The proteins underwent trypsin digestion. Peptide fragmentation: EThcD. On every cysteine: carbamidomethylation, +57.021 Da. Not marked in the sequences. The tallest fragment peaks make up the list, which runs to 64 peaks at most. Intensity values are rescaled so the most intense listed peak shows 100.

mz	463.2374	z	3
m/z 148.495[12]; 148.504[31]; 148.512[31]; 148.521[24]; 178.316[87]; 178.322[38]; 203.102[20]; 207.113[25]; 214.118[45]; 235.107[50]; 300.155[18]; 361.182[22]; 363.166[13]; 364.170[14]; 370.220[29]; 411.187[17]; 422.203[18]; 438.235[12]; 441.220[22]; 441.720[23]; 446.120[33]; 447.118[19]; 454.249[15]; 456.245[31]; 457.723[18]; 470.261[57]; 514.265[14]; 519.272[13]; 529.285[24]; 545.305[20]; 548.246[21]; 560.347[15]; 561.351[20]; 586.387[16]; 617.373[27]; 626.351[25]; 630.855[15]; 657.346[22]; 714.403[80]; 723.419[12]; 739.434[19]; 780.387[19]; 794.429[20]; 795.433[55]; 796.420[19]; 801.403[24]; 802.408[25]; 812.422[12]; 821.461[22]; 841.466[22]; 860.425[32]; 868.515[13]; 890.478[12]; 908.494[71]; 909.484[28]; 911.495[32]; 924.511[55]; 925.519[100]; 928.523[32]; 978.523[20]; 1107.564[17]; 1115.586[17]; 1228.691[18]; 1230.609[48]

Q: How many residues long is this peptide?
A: Length: 12 residues.

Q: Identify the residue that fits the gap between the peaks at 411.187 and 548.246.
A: A residue mass of 137.059, that of histidine (H), matches the observed gap of 137.059.

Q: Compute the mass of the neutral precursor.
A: That works out to 1386.690 Da: (m/z − 1.00728) × 3.

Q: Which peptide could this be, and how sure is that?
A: YTEHAIQAIADR
Est. probability: 0.99

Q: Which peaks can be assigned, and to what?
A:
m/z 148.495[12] ?; 148.504[31] ?; 148.512[31] ?; 148.521[24] ?; 178.316[87] ?; 178.322[38] ?; 203.102[20] ?; 207.113[25] ?; 214.118[45] ?; 235.107[50] ?; 300.155[18] ?; 361.182[22] y3; 363.166[13] ?; 364.170[14] ?; 370.220[29] ?; 411.187[17] c3; 422.203[18] b7^2; 438.235[12] ?; 441.220[22] ?; 441.720[23] ?; 446.120[33] ?; 447.118[19] ?; 454.249[15] ?; 456.245[31] ?; 457.723[18] b8^2; 470.261[57] ?; 514.265[14] b9^2; 519.272[13] ?; 529.285[24] z5; 545.305[20] y5; 548.246[21] c4; 560.347[15] ?; 561.351[20] ?; 586.387[16] ?; 617.373[27] ?; 626.351[25] ?; 630.855[15] ?; 657.346[22] z6; 714.403[80] ?; 723.419[12] ?; 739.434[19] ?; 780.387[19] ?; 794.429[20] ?; 795.433[55] ?; 796.420[19] ?; 801.403[24] ?; 802.408[25] ?; 812.422[12] ?; 821.461[22] ?; 841.466[22] z8; 860.425[32] c7; 868.515[13] ?; 890.478[12] ?; 908.494[71] ?; 909.484[28] ?; 911.495[32] ?; 924.511[55] ?; 925.519[100] ?; 928.523[32] ?; 978.523[20] z9; 1107.564[17] z10; 1115.586[17] c10; 1228.691[18] ?; 1230.609[48] c11
Another precursor seems to contribute: ADLGVPEPK, charge 2, m/z 463.25; its peaks: 300.16 = b3; 456.25 = b5; 470.26 = y4; 626.35 = y6; 739.43 = y7